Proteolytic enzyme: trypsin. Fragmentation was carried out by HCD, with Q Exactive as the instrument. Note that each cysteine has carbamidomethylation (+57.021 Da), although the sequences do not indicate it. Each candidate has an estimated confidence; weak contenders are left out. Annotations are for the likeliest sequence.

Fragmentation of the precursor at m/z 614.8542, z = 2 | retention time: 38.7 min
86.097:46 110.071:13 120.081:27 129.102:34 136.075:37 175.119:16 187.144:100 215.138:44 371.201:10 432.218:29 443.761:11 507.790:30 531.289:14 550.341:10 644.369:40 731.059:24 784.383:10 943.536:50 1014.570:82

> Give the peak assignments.
86.10 -> L/I immonium; 175.12 -> y(1); 187.14 -> a(2); 215.14 -> b(2); 371.20 -> AGK[GG] internal; 432.22 -> y(3); 443.76 -> y(6)++; 507.79 -> y(8)++; 531.29 -> y(4); 644.37 -> y(5); 943.54 -> y(7); 1014.57 -> y(8)

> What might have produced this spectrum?
TLAGK[GG]LVEQR
P(correct): 99%

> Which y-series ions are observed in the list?
y1, y3, y4, y5, y6, y7 and y8.

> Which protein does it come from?
Elongator complex protein 1 (Elp1, Q7TT37), residues 1052 to 1061.